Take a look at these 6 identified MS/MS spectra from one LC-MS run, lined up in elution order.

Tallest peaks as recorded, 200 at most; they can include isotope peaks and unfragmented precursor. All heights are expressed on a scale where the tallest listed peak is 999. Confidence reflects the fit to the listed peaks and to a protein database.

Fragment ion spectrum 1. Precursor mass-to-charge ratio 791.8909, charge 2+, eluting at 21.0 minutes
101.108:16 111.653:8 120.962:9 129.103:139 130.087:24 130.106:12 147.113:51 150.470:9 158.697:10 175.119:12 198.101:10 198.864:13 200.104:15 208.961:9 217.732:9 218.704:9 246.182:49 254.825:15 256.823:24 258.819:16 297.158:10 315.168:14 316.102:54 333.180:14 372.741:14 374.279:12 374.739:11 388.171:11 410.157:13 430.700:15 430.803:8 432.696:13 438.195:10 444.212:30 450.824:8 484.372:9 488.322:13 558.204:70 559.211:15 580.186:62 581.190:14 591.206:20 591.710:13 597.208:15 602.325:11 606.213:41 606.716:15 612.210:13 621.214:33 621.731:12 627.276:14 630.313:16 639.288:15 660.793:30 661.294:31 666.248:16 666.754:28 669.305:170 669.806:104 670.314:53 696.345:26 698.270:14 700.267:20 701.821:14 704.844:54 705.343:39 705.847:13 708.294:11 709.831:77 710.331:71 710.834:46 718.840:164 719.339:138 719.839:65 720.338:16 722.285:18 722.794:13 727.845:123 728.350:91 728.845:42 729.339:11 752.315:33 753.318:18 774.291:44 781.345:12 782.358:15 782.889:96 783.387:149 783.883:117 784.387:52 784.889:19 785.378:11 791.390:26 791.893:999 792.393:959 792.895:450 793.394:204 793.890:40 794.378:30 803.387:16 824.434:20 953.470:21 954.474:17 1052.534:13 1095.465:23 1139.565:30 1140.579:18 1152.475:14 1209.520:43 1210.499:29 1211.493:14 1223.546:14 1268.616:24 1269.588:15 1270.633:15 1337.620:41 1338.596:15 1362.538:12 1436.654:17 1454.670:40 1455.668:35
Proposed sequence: KGEESVEQGENKVK + a sodium ion in place of a proton (+21.982 Da) (site open)
Posterior probability: 0.90
Not ruled out: n/a
Taxon: Candida albicans
Fragment assignments: 791.893 -> parent²⁺; 792.393 -> parent²⁺ iso1; 792.895 -> parent²⁺ iso2; 793.394 -> parent²⁺ iso3; 669.305 -> b12²⁺; 718.840 -> b13²⁺; 783.387 -> parent-NH3²⁺; 129.103 -> y1-H2O; 719.339 -> b13²⁺ iso1; 727.845 -> y13²⁺; 783.883 -> parent-NH3²⁺ iso1; 669.806 -> b12²⁺ iso1; 782.889 -> parent-H2O²⁺; 728.350 -> y13²⁺ iso1; 709.831 -> b13-H2O²⁺; 710.331 -> b13-H2O²⁺ iso1; 719.839 -> b13²⁺ iso2; 670.314 -> b12²⁺ iso2; 784.387 -> parent-NH3²⁺ iso2; 147.113 -> y1; 246.182 -> y2; 710.834 -> b13-H2O²⁺ iso2; 728.845 -> y13²⁺ iso2; 1454.670 -> y13; 1455.668 -> y13 iso1; 661.294 -> b12-NH3²⁺ iso1; 1139.565 -> y10; 444.212 -> b4; 660.793 -> b12-NH3²⁺; 1268.616 -> y11; 130.087 -> y1-NH3; 1095.465 -> b10; 953.470 -> y8; 824.434 -> y7; 784.889 -> parent-NH3²⁺ iso3; 1140.579 -> y10 iso1; 954.474 -> y8 iso1; 630.313 -> b6; 720.338 -> b13²⁺ iso3; 101.108 -> a1; 315.168 -> b3; 488.322 -> y4; 1052.534 -> y9; 130.106 -> y1-H2O iso1; 374.279 -> y3; 297.158 -> b3-H2O

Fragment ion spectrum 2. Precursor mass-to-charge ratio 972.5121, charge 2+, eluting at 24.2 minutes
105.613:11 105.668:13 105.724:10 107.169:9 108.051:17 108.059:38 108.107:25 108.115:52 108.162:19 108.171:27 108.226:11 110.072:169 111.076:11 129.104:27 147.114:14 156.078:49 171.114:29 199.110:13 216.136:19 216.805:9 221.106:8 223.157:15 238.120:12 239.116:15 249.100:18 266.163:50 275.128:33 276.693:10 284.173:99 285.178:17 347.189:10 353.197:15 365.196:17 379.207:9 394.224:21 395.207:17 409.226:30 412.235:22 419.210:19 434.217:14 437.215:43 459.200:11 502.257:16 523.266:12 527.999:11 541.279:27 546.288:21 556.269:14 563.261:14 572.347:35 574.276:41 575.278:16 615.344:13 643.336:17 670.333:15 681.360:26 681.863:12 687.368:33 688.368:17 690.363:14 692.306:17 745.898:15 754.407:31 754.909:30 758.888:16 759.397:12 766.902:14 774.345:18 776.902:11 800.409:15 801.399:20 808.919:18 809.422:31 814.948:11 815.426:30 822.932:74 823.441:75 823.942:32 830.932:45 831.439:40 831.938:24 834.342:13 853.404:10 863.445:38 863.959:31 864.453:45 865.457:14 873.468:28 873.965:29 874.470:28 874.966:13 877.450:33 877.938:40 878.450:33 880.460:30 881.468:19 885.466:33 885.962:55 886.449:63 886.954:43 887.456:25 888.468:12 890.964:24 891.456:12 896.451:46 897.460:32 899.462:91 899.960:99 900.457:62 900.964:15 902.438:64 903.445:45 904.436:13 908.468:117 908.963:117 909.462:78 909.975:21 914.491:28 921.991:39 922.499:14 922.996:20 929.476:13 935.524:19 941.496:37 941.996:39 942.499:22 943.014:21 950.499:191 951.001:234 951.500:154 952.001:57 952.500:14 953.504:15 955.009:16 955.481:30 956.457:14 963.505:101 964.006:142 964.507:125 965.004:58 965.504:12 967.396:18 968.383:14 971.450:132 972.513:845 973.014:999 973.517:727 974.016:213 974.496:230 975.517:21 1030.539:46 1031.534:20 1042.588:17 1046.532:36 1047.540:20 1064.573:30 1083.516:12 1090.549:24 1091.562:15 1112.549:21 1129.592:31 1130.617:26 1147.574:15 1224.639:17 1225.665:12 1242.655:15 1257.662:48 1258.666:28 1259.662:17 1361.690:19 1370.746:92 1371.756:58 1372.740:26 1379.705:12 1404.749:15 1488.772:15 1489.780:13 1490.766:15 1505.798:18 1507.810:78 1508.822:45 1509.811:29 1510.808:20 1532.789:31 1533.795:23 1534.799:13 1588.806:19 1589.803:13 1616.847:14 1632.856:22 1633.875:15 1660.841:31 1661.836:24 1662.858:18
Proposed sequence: TPTHHLQVKPIEEQHK with a sodium ion in place of a proton (+21.982 Da) (unlocalised)
Posterior probability: 0.90
Not ruled out: n/a
Taxon: Candida albicans
Fragment assignments: 973.014 -> parent²⁺ iso1; 972.513 -> parent²⁺; 973.517 -> parent²⁺ iso2; 974.016 -> parent²⁺ iso3; 110.072 -> imm(H); 964.006 -> parent-NH3²⁺; 964.507 -> parent-NH3²⁺ iso1; 963.505 -> parent-H2O²⁺; 284.173 -> y2; 899.960 -> b15²⁺ iso1; 1370.746 -> y11; 899.462 -> b15²⁺; 1507.810 -> y12; 822.932 -> y13²⁺; 902.438 -> y7; 900.457 -> b15²⁺ iso2; 965.004 -> parent-NH3²⁺ iso2; 1371.756 -> y11 iso1; 266.163 -> y2-H2O; 1257.662 -> y10; 1030.539 -> y8; 1508.822 -> y12 iso1; 864.453 -> y14-H2O²⁺; 903.445 -> y7 iso1; 830.932 -> b14²⁺; 437.215 -> b4; 574.276 -> b5; 831.439 -> b14²⁺ iso1; 921.991 -> y15²⁺; 275.128 -> int(HH); 687.368 -> b6; 1660.841 -> b14; 1129.592 -> y9; 1532.789 -> b13; 754.407 -> y12²⁺; 409.226 -> a4; 754.909 -> y12²⁺ iso1; 815.426 -> b7; 171.114 -> a2; 873.965 -> y14²⁺ iso1; 874.470 -> y14²⁺ iso2; 914.491 -> b8; 1258.666 -> y10 iso1; 873.468 -> y14²⁺; 129.104 -> y1-H2O; 541.279 -> y4; 831.938 -> b14²⁺ iso2; 890.964 -> b15-NH3²⁺; 1661.836 -> b14 iso1; 1533.795 -> b13 iso1; 1632.856 -> a14; 412.235 -> y3; 394.224 -> y3-H2O; 922.996 -> y15²⁺ iso2; 1031.534 -> y8 iso1; 419.210 -> b4-H2O; 688.368 -> b6 iso1; 395.207 -> y3-NH3; 692.306 -> y5; 285.178 -> y2 iso1; 1042.588 -> b9; 1259.662 -> y10 iso2; 575.278 -> b5 iso1; 900.964 -> b15²⁺ iso3; 1490.766 -> y12-NH3; 239.116 -> int(TH); 745.898 -> y12-NH3²⁺; 766.902 -> b13²⁺; 147.114 -> y1; 556.269 -> b5-H2O; 922.499 -> y15²⁺ iso1; 874.966 -> y14²⁺ iso3; 1534.799 -> b13 iso2; 199.110 -> b2; 965.504 -> parent-NH3²⁺ iso3; 523.266 -> y4-H2O; 111.076 -> imm(H) iso1; 221.106 -> int(TH-H2O)

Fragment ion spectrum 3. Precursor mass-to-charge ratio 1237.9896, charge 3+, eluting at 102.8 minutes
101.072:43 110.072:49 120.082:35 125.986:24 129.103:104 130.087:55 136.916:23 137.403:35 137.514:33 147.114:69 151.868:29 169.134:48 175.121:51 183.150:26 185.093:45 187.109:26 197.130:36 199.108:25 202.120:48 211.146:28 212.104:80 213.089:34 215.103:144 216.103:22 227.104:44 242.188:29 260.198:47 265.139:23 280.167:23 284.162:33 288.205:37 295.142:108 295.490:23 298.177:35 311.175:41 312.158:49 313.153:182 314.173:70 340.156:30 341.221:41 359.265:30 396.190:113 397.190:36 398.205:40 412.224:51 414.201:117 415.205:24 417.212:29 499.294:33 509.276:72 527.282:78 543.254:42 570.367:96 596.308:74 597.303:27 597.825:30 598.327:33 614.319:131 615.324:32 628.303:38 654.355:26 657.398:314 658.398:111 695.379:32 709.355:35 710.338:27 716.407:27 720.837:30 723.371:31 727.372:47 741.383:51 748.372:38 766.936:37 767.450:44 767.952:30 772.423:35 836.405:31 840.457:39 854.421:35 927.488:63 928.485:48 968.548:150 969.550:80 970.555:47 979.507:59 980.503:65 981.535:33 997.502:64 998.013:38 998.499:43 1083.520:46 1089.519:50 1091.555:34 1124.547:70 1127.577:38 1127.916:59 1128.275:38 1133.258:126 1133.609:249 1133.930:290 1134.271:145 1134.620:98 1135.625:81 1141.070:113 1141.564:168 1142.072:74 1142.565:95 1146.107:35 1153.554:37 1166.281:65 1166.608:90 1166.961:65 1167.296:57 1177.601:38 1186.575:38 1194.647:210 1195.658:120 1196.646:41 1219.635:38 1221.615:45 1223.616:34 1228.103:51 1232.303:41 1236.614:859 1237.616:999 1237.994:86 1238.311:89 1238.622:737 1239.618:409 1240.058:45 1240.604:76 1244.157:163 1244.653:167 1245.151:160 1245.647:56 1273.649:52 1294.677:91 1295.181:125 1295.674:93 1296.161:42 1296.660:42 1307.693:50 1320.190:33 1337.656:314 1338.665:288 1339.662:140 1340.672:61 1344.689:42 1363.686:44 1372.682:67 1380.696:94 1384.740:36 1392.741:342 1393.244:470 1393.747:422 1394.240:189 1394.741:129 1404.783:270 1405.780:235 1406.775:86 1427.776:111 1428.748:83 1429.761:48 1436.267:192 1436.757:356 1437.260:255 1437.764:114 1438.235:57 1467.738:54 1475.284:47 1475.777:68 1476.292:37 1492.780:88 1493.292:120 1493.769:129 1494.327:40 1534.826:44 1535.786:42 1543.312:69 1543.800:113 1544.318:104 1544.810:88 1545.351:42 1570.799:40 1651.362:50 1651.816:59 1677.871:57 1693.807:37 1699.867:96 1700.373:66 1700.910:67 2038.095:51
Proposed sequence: VDVPSQTLSPVTPTHDGFGGSVKPLPEPVDSPNVIK selected as M+1
Posterior probability: 0.90
Not ruled out: n/a
Mods: none; Monoisotopic mass: 3709.9203 Da; Explained intensity: 41%; Taxon: Candida albicans
Fragment assignments: 1393.244 -> y27²⁺ iso1; 1393.747 -> y27²⁺ iso2; 1436.757 -> y28²⁺ iso1; 1392.741 -> y27²⁺; 657.398 -> y6; 1404.783 -> y13; 1437.260 -> y28²⁺ iso2; 1405.780 -> y13 iso1; 1194.647 -> y11; 1436.267 -> y28²⁺; 1394.240 -> y27²⁺ iso3; 313.153 -> int(PSQ); 1244.653 -> y24²⁺ iso1; 1244.157 -> y24²⁺; 1245.151 -> y24²⁺ iso2; 968.548 -> y9; 215.103 -> b2; 614.319 -> int(PSQTLS); 1295.181 -> y25²⁺ iso1; 1493.292 -> y29²⁺ iso1; 1195.658 -> y11 iso1; 414.201 -> int(PSQT); 1437.764 -> y28²⁺ iso3; 658.398 -> y6 iso1; 295.142 -> int(PSQ-H2O); 129.103 -> y1-H2O; 570.367 -> y5; 1295.674 -> y25²⁺ iso2; 1294.677 -> y25²⁺; 1492.780 -> y29²⁺; 1406.775 -> y13 iso2; 969.550 -> y9 iso1; 527.282 -> int(PSQTL); 314.173 -> b3; 1543.312 -> y30²⁺; 147.114 -> y1; 927.488 -> b9; 1245.647 -> y24²⁺ iso3; 130.087 -> y1-NH3; 412.224 -> int(VPSQ); 1307.693 -> b26²⁺; 110.072 -> imm(H); 312.158 -> int(DVP); 928.485 -> b9 iso1; 970.555 -> y9 iso2; 260.198 -> y2; 727.372 -> b7; 1363.686 -> b27-NH3²⁺; 1534.826 -> y30-NH3²⁺; 101.072 -> imm(Q); 311.175 -> int(PNV); 398.205 -> int(SPNV); 840.457 -> b8; 1177.601 -> y11-NH3; 766.936 -> y14²⁺; 120.082 -> imm(F); 709.355 -> b7-H2O; 772.423 -> y7; 298.177 -> int(LSP); 284.162 -> int(VPS); 598.327 -> y11²⁺ iso1; 981.535 -> y19-H2O²⁺; 615.324 -> int(PSQTLS) iso1; 359.265 -> y3; 597.825 -> y11²⁺; 242.188 -> y2-H2O; 710.338 -> b7-NH3; 187.109 -> a2; 415.205 -> int(PSQT) iso1; 280.167 -> int(LSP-H2O)

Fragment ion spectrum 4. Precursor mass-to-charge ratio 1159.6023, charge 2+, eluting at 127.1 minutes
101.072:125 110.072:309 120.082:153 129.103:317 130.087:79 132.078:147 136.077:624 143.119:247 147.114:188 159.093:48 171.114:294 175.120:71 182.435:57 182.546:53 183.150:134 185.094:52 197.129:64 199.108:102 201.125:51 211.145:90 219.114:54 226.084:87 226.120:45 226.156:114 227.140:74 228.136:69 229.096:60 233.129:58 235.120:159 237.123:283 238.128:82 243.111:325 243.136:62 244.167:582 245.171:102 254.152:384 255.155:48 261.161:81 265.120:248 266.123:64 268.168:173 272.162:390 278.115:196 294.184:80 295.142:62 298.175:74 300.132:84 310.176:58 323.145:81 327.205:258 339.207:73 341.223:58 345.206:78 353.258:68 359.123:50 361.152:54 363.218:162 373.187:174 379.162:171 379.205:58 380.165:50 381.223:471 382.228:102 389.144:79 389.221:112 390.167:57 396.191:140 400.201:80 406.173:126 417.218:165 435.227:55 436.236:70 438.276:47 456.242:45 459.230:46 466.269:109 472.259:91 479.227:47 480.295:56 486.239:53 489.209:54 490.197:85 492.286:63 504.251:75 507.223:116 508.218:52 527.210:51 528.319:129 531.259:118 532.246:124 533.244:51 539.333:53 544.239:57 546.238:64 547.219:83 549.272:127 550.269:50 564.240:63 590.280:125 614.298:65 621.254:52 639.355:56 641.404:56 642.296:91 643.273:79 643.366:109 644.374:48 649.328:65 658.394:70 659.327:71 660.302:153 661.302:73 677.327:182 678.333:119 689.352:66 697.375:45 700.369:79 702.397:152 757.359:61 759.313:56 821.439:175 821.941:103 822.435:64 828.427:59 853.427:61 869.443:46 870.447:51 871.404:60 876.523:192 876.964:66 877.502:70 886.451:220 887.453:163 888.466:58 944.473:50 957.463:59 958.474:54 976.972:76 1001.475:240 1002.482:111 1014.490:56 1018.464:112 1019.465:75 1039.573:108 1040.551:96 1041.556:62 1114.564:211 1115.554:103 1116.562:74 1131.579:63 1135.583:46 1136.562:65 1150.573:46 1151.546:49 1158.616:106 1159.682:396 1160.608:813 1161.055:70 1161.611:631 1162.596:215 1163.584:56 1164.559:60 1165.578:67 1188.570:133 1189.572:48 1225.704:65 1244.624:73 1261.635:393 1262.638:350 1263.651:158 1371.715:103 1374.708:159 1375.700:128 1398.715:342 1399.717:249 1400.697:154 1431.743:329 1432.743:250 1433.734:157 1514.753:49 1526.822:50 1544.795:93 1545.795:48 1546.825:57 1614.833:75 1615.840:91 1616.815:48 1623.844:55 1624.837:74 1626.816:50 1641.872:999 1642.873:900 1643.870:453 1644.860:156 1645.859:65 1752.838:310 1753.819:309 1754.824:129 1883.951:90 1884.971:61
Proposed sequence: GITYNQPLGLFIN(deam)NEYVHPK
Posterior probability: 0.95
Not ruled out: n/a
Mods: deamidation on N13; Monoisotopic mass: 2317.1743 Da; Explained intensity: 59%; Taxon: Candida albicans
Fragment assignments: 1641.872 -> y14; 1642.873 -> y14 iso1; 136.077 -> imm(Y); 244.167 -> y2; 381.223 -> y3; 1643.870 -> y14 iso2; 1261.635 -> y10; 272.162 -> b3; 254.152 -> b3-H2O; 1262.638 -> y10 iso1; 1431.743 -> y12; 243.111 -> int(NQ); 129.103 -> y1-H2O; 110.072 -> imm(H); 171.114 -> b2; 237.123 -> int(TY-CO); 1432.743 -> y12 iso1; 265.120 -> int(TY); 143.119 -> a2; 1001.475 -> y8; 886.451 -> y7; 1114.564 -> y9; 278.115 -> int(YN); 147.114 -> y1; 677.327 -> b6; 821.439 -> y14²⁺; 268.168 -> int(PLG); 379.162 -> int(TYN); 417.218 -> b4-H2O; 887.453 -> y7 iso1; 363.218 -> y3-H2O; 1374.708 -> y11; 235.120 -> int(HP); 1263.651 -> y10 iso2; 1433.734 -> y12 iso2; 1644.860 -> y14 iso3; 660.302 -> b6-NH3; 120.082 -> imm(F); 183.150 -> int(PL-CO); 528.319 -> int(PLGLF); 1375.700 -> y11 iso1; 549.272 -> b5; 406.173 -> int(YNQ); 101.072 -> imm(Q); 532.246 -> b5-NH3; 678.333 -> b6 iso1; 531.259 -> b5-H2O; 507.223 -> int(TYNQ); 226.156 -> y2-H2O; 1002.482 -> y8 iso1; 643.366 -> y5; 1039.573 -> b10-H2O; 821.941 -> y14²⁺ iso1; 382.228 -> y3 iso1; 245.171 -> y2 iso1; 1040.551 -> b10-NH3; 1544.795 -> y13; 1883.951 -> y16; 211.145 -> int(PL); 238.128 -> int(TY-CO) iso1; 261.161 -> int(LF); 400.201 -> int(YVH); 130.087 -> y1-NH3; 227.140 -> y2-NH3; 1624.837 -> y14-NH3; 661.302 -> b6-NH3 iso1; 1244.624 -> y10-NH3; 339.207 -> int(QPL); 659.327 -> b6-H2O; 876.964 -> y15-NH3²⁺; 266.123 -> int(TY) iso1; 822.435 -> y14²⁺ iso2; 1041.556 -> b10-NH3 iso1; 757.359 -> b7-NH3; 1546.825 -> b14; 641.404 -> int(PLGLFI); 480.295 -> y4; 1623.844 -> y14-H2O; 435.227 -> b4; 361.152 -> int(TYN-H2O); 870.447 -> b8-NH3; 533.244 -> b5-NH3 iso1; 380.165 -> int(TYN) iso1; 1526.822 -> y13-H2O; 359.123 -> int(N(deam)NE); 944.473 -> b9; 644.374 -> y5 iso1; 255.155 -> b3-H2O iso1; 1545.795 -> y13 iso1; 869.443 -> b8-H2O; 1150.573 -> parent-H2O²⁺; 226.120 -> int(QP)

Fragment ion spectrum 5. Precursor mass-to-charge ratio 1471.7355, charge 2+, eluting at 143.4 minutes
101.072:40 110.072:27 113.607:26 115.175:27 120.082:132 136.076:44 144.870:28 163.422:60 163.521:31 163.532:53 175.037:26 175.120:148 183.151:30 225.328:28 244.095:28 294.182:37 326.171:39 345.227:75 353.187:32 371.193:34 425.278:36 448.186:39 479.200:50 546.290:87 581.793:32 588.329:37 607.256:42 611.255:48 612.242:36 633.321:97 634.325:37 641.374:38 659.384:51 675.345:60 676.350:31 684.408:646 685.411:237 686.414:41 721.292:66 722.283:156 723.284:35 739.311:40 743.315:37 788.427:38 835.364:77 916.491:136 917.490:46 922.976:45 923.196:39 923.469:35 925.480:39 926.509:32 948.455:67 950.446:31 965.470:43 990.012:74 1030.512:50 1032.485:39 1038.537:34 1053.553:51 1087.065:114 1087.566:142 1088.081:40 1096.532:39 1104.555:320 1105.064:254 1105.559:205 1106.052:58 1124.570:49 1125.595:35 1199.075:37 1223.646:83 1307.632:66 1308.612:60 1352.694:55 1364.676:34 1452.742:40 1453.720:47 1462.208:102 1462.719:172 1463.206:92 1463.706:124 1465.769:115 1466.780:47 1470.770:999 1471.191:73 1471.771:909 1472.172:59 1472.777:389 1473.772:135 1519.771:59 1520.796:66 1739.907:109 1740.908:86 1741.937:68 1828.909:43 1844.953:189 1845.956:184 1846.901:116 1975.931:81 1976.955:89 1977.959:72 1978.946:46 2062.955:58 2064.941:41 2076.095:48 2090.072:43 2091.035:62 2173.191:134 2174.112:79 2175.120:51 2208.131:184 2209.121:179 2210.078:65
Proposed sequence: QYGFQDIIMPIDIVYNNPSVSPHHR selected as M+2
Posterior probability: 0.90
Not ruled out: n/a
Mods: none; Monoisotopic mass: 2939.4388 Da; Explained intensity: 22%; Taxon: Candida albicans
Fragment assignments: 1844.953 -> y16; 1845.956 -> y16 iso1; 1462.719 -> parent-NH3²⁺ iso1; 722.283 -> b6-NH3; 175.120 -> y1; 916.491 -> y8; 120.082 -> imm(F); 1462.208 -> parent-NH3²⁺; 633.321 -> y5; 546.290 -> y4; 835.364 -> b7-NH3; 948.455 -> b8-NH3; 721.292 -> b6-H2O; 1307.632 -> y11; 1519.771 -> y13; 1030.512 -> y9; 479.200 -> b4-NH3; 917.490 -> y8 iso1; 922.976 -> y16²⁺; 136.076 -> imm(Y); 965.470 -> b8; 607.256 -> b5-NH3; 739.311 -> b6; 101.072 -> a1; 326.171 -> int(PID); 448.186 -> int(GFQD); 1096.532 -> b9; 634.325 -> y5 iso1; 923.469 -> y16²⁺ iso1; 723.284 -> b6-NH3 iso1; 371.193 -> int(PSVS); 110.072 -> imm(H)

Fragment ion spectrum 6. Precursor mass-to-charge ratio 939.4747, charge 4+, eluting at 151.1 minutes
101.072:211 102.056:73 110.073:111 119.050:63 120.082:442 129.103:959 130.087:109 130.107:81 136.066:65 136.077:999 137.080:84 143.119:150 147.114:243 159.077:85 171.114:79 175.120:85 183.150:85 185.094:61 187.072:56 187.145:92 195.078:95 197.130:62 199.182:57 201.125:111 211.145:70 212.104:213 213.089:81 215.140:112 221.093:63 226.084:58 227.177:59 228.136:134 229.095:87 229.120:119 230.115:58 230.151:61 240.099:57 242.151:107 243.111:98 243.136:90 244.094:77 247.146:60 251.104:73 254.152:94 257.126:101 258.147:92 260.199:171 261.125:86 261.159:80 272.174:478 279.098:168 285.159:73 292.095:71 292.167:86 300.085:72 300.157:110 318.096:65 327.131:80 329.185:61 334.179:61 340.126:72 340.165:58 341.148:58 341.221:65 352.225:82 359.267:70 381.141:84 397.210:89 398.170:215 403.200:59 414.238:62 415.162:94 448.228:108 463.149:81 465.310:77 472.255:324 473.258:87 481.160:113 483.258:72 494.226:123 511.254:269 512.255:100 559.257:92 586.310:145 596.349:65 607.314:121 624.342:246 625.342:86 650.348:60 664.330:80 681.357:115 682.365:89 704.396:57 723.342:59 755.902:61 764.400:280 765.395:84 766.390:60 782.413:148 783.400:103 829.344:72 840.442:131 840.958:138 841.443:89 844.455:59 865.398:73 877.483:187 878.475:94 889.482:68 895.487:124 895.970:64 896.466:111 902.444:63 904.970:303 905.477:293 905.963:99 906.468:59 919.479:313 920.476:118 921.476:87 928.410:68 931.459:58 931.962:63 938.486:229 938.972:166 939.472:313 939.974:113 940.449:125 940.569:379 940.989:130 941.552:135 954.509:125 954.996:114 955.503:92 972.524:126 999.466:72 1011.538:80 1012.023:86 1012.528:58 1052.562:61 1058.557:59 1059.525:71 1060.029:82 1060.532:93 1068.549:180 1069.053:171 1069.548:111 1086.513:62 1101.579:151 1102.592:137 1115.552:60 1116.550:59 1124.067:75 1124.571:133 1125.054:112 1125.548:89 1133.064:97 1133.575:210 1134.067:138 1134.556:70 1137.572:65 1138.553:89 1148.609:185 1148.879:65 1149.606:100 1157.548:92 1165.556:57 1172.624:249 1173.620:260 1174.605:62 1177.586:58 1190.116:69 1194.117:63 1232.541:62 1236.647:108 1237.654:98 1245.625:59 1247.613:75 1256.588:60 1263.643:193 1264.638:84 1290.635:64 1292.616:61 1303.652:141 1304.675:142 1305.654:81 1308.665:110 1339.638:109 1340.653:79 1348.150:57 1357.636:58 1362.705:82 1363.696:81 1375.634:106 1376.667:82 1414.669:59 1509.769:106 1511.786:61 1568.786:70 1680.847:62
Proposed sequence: NPDALLGTIYDSDIENNVEGLFVDTKPVHNPNNK selected as M+2
Posterior probability: 0.95
Not ruled out: n/a
Mods: none; Monoisotopic mass: 3751.8329 Da; Explained intensity: 57%; Taxon: Candida albicans
Fragment assignments: 136.077 -> imm(Y); 129.103 -> y1-H2O; 120.082 -> imm(F); 472.255 -> y4; 919.479 -> y8; 904.970 -> y16²⁺; 905.477 -> y16²⁺ iso1; 764.400 -> b8-H2O; 511.254 -> b5; 624.342 -> b6; 147.114 -> y1; 398.170 -> b4; 212.104 -> b2; 1133.575 -> y20²⁺ iso1; 1263.643 -> y11; 877.483 -> b9-H2O; 1148.609 -> y10; 1068.549 -> y19²⁺; 1069.053 -> y19²⁺ iso1; 279.098 -> int(YD); 938.972 -> parent⁴⁺; 143.119 -> int(LG-CO); 782.413 -> b8; 1134.067 -> y20²⁺ iso2; 1124.571 -> y20-NH3²⁺; 840.442 -> y15²⁺; 954.509 -> y17²⁺; 895.487 -> b9; 494.226 -> b5-NH3; 607.314 -> b6-NH3; 229.120 -> int(DI); 920.476 -> y8 iso1; 681.357 -> b7; 481.160 -> int(YDSD); 215.140 -> int(TI); 1069.548 -> y19²⁺ iso2; 201.125 -> int(DI-CO); 896.466 -> y16-NH3²⁺; 110.073 -> imm(H); 300.157 -> int(DAL); 130.087 -> y1-NH3; 1339.638 -> y24-NH3²⁺; 1375.634 -> b13; 1509.769 -> y13; 512.255 -> b5 iso1; 1149.606 -> y10 iso1; 1133.064 -> y20²⁺; 195.078 -> b2-NH3; 878.475 -> b9-NH3; 1060.532 -> y19-H2O²⁺ iso2; 187.145 -> int(TI-CO); 243.136 -> int(IE); 397.210 -> int(PDAL); 682.365 -> b7 iso1; 229.095 -> int(NN); 473.258 -> y4 iso1; 921.476 -> y8 iso2; 625.342 -> b6 iso1; 159.077 -> int(GT); 381.141 -> b4-NH3; 1264.638 -> y11 iso1; 137.080 -> imm(Y) iso1; 1060.029 -> y19-H2O²⁺ iso1; 1362.705 -> y12; 213.089 -> int(PD); 130.107 -> y1-H2O iso1; 261.159 -> y2; 1011.538 -> y18²⁺; 664.330 -> b7-NH3; 327.131 -> b3; 171.114 -> int(LG); 244.094 -> int(EN); 1124.067 -> y20-H2O²⁺; 102.056 -> imm(E); 251.104 -> int(YD-CO); 300.085 -> int(DSD-H2O); 483.258 -> a5; 1059.525 -> y19-H2O²⁺; 318.096 -> int(DSD); 895.970 -> y16-H2O²⁺; 1290.635 -> y23²⁺; 902.444 -> y8-NH3; 197.130 -> int(PV); 1680.847 -> b31-H2O²⁺; 185.094 -> int(PD-CO); 230.151 -> int(TK); 247.146 -> int(FV); 403.200 -> y7-NH3²⁺; 227.177 -> int(LL); 1058.557 -> b10; 1245.625 -> y11-H2O; 226.084 -> int(EN-H2O); 1357.636 -> b13-H2O; 1348.150 -> y24²⁺; 199.182 -> int(LL-CO); 187.072 -> int(DA)

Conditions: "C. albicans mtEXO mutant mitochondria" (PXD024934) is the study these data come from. Species of origin: Candida albicans. Experimental condition: material: isolated mitochondria; extract: FASP trypsin digest. Peptides were produced with trypsin as the protease. Spectra were recorded on LTQ Orbitrap Elite using HCD fragmentation.